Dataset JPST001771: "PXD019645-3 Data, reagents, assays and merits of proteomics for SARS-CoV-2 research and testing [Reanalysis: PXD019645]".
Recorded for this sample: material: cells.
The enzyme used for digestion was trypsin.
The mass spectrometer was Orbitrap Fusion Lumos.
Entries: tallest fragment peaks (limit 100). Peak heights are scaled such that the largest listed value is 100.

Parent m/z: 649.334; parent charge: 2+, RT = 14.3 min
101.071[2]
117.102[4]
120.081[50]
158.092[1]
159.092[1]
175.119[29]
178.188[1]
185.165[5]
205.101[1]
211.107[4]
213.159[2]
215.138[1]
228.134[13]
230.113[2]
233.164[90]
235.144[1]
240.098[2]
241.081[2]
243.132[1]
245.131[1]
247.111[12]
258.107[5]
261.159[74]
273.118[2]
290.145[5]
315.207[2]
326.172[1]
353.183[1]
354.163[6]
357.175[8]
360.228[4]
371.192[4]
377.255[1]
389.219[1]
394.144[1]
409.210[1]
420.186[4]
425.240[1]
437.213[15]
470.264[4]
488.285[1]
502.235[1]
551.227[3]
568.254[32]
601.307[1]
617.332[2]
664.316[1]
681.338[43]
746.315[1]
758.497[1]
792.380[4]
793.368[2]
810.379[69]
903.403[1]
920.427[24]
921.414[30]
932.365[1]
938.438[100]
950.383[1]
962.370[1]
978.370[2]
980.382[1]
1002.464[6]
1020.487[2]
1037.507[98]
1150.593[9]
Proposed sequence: FLVQEIMFDR
Reliability: very high, 99%
Other contenders: -
Elemental formula: C60H92N14O16S
Explained intensity: 92%
Cleavages seen: 9 of 9
Neutral mass: 1296.653 Da
Order taken from the database: none
Annotation: 101.07 is immonium Q; 120.08 is immonium F; 158.09 is y1-NH3; 175.12 is y1; 185.17 is internal LV-CO; 213.16 is internal LV; 215.14 is internal EI-CO; 228.13 is internal VQ; 230.11 is internal QE-CO; 233.16 is a2; 240.10 is internal QE-H2O; 243.13 is internal EI; 245.13 is internal IM; 258.11 is internal QE; 261.16 is b2; 273.12 is y2-NH3; 290.15 is y2; 353.18 is internal QEI-H2O; 357.18 is internal VQE; 360.23 is b3; 371.19 is internal QEI; 394.14 is internal MFD; 420.19 is y3-NH3; 437.21 is y3; 488.29 is b4; 502.24 is internal QEIM; 551.23 is y4-NH3; 568.25 is y4; 617.33 is b5; 664.32 is y5-NH3; 681.34 is y5; 810.38 is y6; 920.43 is y7-H2O; 921.41 is y7-NH3; 938.44 is y7; 1020.49 is y8-NH3; 1037.51 is y8; 1150.59 is y9